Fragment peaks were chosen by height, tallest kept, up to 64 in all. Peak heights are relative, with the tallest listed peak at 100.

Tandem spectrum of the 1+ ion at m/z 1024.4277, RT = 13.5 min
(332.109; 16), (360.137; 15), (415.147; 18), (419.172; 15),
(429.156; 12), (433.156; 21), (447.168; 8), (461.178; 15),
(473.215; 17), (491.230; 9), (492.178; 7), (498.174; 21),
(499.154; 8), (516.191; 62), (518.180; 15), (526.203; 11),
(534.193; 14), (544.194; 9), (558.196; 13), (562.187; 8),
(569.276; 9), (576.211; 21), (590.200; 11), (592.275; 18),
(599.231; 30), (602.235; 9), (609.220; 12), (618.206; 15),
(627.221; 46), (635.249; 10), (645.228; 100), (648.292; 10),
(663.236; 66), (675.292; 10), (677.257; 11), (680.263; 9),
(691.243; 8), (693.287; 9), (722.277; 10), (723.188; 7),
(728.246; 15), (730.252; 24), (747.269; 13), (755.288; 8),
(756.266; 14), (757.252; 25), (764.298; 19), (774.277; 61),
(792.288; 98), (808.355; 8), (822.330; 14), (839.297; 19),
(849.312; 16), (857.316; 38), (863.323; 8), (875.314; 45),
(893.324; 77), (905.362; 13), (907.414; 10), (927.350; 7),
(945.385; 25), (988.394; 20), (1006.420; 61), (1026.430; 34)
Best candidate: SEDTTEETL
Certainty: confident
Mods: none
Elemental formula: C40H65N9O22
Monoisotopic mass: 1023.4244 Da
Error: -3.9 ppm
Share of listed intensity explained: 55%
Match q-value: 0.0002
Taxon: Homo sapiens
Identified fragments: y4 = 491.23, y5 = 592.28, y7 = 808.36, b3 = 332.11, b4 = 433.16, b5 = 534.19, b6 = 663.24, b7 = 792.29, b8 = 893.32, y4-H2O = 473.22, y6-H2O = 675.29, b4-H2O = 415.15, b5-H2O = 516.19, b6-H2O = 645.23, b7-H2O = 774.28, b8-H2O = 875.31, a6 = 635.25, a7 = 764.30, precursor-H2O = 1006.42, int. TEE = 360.14, int. EDTT = 447.17, int. TTEE = 461.18

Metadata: The specimen is from Homo sapiens. Experimental condition: material: pleural effusion cells; clinical group: epithelioid malignant pleural mesothelioma; extract: HLA class I peptides (W6/32 immunoprecipitation). Undigested sample; no protease applied. Instrument | Bruker Daltonics timsTOF series.